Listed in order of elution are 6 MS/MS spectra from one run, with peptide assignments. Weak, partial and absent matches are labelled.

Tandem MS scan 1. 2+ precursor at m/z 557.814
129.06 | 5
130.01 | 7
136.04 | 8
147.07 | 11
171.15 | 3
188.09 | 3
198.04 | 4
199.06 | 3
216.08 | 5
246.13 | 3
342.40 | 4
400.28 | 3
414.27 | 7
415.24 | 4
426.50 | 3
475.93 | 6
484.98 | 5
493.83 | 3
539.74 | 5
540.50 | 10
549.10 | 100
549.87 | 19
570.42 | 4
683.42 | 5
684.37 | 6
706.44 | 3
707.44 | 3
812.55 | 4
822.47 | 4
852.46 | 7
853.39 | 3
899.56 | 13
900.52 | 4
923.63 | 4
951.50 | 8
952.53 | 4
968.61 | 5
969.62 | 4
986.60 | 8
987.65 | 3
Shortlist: {"QSSELRPAVK": "near certain"}
Modified residues: none | Cleavages seen: 6 of 9
Assigned peaks:
129.06  y1-H2O+
130.01  y1-NH3+
147.07  y1+
188.09  a2+
198.04  b2-H2O+
216.08  b2+
246.13  y2+
493.83  y9++
549.10  prec-H2O++
570.42  y5+
684.37  b6-NH3+
812.55  y7+
852.46  b8-NH3+
853.39  b8-NH3+ iso1
899.56  y8+
900.52  y8+ iso1
951.50  b9-NH3+
952.53  b9-NH3+ iso1
986.60  y9+
987.65  y9+ iso1

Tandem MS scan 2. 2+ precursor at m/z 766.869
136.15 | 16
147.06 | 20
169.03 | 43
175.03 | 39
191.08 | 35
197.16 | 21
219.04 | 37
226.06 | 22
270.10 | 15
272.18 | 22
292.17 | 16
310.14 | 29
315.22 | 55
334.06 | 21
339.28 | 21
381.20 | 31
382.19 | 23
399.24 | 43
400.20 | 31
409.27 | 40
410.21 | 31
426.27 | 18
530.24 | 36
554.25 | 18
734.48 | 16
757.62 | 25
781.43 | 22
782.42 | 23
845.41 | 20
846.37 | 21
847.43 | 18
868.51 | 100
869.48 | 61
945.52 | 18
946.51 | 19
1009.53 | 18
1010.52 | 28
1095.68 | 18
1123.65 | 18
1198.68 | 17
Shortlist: {"M(ox)ADCGGLPQISQPAK as its M+1 isotope": "near certain"}
Modified residues: oxidation on M1 | Cleavages seen: 7 of 14
Assigned peaks:
147.06  y1+
191.08  a2+
219.04  b2+
315.22  y3+
334.06  b3+
530.24  y5+
757.62  prec-H2O++
868.51  y8+
869.48  y8+ iso1
1095.68  y11+
1198.68  y12+

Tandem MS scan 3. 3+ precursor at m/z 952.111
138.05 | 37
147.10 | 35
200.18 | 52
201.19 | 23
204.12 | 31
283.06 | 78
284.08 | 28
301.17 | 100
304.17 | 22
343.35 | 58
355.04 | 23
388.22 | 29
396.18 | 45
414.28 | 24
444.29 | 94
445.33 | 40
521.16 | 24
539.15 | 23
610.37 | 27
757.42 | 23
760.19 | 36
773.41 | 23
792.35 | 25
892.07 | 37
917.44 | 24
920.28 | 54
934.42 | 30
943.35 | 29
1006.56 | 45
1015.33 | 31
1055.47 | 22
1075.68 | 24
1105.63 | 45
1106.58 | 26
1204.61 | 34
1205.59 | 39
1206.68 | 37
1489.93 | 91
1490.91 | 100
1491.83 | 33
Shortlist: none found

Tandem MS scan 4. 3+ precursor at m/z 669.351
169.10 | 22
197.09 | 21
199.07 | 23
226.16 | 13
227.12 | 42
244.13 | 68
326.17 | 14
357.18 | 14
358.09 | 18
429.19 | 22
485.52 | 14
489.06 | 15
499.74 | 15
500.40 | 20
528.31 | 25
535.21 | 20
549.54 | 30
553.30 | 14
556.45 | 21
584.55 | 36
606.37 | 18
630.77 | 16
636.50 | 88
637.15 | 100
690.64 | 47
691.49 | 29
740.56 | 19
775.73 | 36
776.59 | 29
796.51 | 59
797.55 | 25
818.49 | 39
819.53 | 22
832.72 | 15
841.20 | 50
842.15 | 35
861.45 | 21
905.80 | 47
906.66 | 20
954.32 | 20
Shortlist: {"VPEMAVPDVHLPDVQLPK + a sodium ion in place of a proton (+21.982 Da) (site open)": "very likely"}
Assigned peaks:
169.10  a2+
197.09  b2+
226.16  y2-H2O+
244.13  y2+
326.17  b3+
357.18  y3+
429.19  a4+
485.52  y4+
528.31  b5+
549.54  b10++
584.55  y5+
636.50  y17+++
690.64  y12++
775.73  y14++
796.51  y7+
797.55  y7+ iso1
841.20  y15++
861.45  b8+
905.80  y16++
954.32  y17++

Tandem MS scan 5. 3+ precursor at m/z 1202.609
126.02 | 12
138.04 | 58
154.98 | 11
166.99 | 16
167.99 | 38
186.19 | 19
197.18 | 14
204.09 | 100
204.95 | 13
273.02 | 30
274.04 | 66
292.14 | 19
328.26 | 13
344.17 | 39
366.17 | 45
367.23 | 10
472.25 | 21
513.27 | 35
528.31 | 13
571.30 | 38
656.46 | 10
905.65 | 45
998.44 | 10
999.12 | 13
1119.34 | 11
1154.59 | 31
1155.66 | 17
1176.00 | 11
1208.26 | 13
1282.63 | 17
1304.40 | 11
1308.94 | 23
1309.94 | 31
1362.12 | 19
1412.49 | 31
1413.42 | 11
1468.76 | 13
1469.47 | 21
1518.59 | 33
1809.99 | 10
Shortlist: {"(carb)-TAGAQVVLTDQELQLWPSDLDKPSASEGLPPGSR": "toss-up"}
Assigned peaks:
273.02  b3+
344.17  b4+
472.25  b5+
513.27  y5+
571.30  b6+
905.65  y18++
998.44  y19++
1119.34  y21++
1154.59  y12+
1155.66  y12+ iso1
1176.00  y22++
1282.63  y13+
1304.40  y24++
1309.94  b24-H2O++
1362.12  y25++
1412.49  y26++
1468.76  y27++
1518.59  y28++
1809.99  y18+

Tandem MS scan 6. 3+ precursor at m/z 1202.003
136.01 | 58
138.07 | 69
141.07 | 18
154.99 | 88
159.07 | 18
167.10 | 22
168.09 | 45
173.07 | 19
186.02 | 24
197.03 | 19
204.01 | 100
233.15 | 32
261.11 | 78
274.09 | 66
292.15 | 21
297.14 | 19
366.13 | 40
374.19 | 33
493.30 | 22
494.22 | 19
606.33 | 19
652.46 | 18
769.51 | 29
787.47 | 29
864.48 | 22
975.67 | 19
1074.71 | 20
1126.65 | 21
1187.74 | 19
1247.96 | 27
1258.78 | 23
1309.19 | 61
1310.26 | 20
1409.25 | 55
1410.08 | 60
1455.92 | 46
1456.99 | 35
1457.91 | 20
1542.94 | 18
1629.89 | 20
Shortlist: {"YSYPYIPILPAQLLEVLSSPTPFIIGVHSIFK as its M+1 isotope": "toss-up"}
Assigned peaks:
136.01  imm Y
233.15  b2-H2O+
366.13  y6++
493.30  b4-H2O+
769.51  y7-H2O+ or b6-H2O+
787.47  y7+ or b6+
1074.71  b19++
1409.25  y26++ or b25++
1455.92  y13+
1456.99  y13+ iso1
1542.94  y14+
1629.89  y15+

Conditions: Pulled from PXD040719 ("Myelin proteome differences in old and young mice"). Organism(s): Mus musculus. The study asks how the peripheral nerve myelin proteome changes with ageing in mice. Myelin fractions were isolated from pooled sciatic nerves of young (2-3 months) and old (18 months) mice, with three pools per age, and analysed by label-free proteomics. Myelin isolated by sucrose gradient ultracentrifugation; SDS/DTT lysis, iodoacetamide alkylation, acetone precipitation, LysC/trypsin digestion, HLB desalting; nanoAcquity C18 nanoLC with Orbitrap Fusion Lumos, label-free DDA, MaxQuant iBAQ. The digest was prepared with trypsin. Spectra were recorded on Orbitrap Fusion Lumos using HCD fragmentation. MS2 resolution: low (0.5 m/z tolerance).